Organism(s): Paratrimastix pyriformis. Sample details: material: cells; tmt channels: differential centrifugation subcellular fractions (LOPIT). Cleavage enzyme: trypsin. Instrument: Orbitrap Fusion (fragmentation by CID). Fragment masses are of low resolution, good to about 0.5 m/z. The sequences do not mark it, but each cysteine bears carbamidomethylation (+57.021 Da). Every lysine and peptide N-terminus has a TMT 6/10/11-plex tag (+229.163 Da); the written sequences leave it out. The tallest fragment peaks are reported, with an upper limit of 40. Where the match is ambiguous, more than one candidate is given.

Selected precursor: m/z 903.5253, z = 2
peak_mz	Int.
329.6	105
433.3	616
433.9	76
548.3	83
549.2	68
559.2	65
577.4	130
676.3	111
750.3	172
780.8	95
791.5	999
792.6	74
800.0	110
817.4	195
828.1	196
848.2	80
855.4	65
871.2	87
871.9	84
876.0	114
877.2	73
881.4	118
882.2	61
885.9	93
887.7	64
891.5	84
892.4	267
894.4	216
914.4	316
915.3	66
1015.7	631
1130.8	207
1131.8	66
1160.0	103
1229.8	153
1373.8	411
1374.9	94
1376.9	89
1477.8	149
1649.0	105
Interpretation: VTFVDTPGLVDGK
P(correct): 0.99
Mods: only the fixed ones
Chemical formula: C77[13C]8H138N16[15N]2O24
Theoretical neutral mass: 1805.0340 Da
Explained intensity: 72%
Backbone bonds with an ion: 9 of 12
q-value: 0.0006
From protein: G domain-containing protein (PAPYR_382, A0ABQ8UYD6)
Position in protein: 204-216
Cleavage: one end was not made by the enzyme
Residues whose order the peaks leave open: G8-V10, G12-K13
What each peak is: 329.6 -> b1; 433.3 -> y2; 548.3 -> y3; 559.2 -> b3-H2O; 577.4 -> b3; 676.3 -> b4; 791.5 -> b5; 792.6 -> b5 isotope; 817.4 -> y6; 892.4 -> b6; 894.4 -> p-H2O++; 914.4 -> y7; 915.3 -> y7 isotope; 1015.7 -> y8; 1130.8 -> y9; 1229.8 -> y10; 1373.8 -> b11; 1374.9 -> b11 isotope; 1376.9 -> y11; 1477.8 -> y12